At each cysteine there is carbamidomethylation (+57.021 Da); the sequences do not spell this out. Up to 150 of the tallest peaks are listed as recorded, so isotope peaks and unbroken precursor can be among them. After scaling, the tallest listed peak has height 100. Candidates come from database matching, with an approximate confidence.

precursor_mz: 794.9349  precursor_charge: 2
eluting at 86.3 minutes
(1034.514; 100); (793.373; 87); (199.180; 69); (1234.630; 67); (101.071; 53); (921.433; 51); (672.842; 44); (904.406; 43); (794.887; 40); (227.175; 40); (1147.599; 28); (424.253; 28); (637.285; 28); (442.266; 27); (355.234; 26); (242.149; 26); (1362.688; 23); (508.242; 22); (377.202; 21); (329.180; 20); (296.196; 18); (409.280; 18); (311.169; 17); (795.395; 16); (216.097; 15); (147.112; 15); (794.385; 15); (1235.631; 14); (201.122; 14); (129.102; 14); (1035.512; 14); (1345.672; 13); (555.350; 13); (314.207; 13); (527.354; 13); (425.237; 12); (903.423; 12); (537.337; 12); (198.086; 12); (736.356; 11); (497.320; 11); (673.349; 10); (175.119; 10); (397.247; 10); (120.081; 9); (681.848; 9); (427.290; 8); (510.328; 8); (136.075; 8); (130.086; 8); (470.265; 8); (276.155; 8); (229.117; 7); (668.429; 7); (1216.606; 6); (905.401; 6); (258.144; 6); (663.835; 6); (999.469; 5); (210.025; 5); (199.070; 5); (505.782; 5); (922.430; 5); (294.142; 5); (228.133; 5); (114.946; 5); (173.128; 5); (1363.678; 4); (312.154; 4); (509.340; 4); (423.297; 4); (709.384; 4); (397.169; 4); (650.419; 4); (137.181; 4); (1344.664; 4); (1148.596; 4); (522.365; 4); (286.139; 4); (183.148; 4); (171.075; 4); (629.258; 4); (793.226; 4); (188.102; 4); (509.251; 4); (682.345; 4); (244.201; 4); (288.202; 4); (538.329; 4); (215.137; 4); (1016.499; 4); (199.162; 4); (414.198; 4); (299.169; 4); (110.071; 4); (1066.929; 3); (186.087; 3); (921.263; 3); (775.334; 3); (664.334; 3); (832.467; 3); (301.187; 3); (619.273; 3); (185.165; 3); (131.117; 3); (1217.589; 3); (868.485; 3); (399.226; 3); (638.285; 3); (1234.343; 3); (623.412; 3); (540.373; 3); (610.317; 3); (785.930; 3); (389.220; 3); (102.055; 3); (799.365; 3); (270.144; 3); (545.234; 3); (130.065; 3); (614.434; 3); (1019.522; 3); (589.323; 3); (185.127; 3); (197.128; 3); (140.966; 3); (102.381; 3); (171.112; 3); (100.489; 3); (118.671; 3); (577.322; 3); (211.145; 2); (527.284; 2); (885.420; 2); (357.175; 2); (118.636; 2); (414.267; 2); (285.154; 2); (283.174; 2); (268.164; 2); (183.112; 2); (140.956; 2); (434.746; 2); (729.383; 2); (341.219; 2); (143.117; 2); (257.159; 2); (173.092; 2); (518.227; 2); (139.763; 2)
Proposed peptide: LLQSLLQGVEMTEK
Confidence in the match: firm
PTMs: none
Monoisotopic mass: 1587.8542 Da
Precursor mass error: +0.7 ppm
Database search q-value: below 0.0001
Taxon: Marchantia polymorpha
Residues the ladder does not order: Q7-G8
Peak identities: 101.07 immonium Q, 102.06 immonium E, 129.10 y1-18, 130.09 y1-17, 147.11 y1, 173.13 SL-28 internal, 183.11 SL-18 internal, 186.09 QG internal, 188.10 QS-28 internal, 198.09 QS-18 internal, 199.18 a2, 201.12 SL internal, 216.10 QS internal, 227.18 b2, 229.12 VE internal, 242.15 LQ internal, 258.14 y2-18, 276.16 y2, 285.15 QGV internal, 286.14 GVE internal, 296.20 SLL-18 internal, 299.17 LQG internal, 311.17 LQS-18 internal, 314.21 SLL internal, 329.18 LQS internal, 355.23 b3, 377.20 y3, 414.20 QGVE internal, 414.27 a4, 424.25 b4-18, 425.24 b4-17, 442.27 b4, 508.24 y4, 527.35 a5, 537.34 b5-18, 555.35 b5, 619.27 y5-18, 637.29 y5, 638.29 y5 isotope, 650.42 b6-18, 668.43 b6, 672.84 y12-18^2+, 673.35 y12-18^2+ isotope, 681.85 y12^2+, 682.35 y12^2+ isotope, 729.38 y13-18^2+, 736.36 y6, 785.93 precursor-18^2+, 903.42 y8-18, 904.41 y8-17, 921.43 y8, 922.43 y8 isotope, 1016.50 y9-18, 1034.51 y9, 1035.51 y9 isotope, 1147.60 y10, 1148.60 y10 isotope, 1234.63 y11, 1235.63 y11 isotope, 1345.67 y12-17, 1362.69 y12

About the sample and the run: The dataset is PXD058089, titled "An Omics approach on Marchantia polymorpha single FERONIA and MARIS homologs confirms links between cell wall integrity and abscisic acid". Organism of origin: Marchantia polymorpha. Conditions of this sample: run type: fraction series; material: thallus with rhizoids; pooled conditions: Tak-1, Tak-2, Mpfer-1, Mpmri-1; extract: strong cation exchange fractionation; fraction: SCX fraction 8. The proteins had been digested by trypsin. Mass spectrometer: Q Exactive Plus. Fragmentation method: HCD.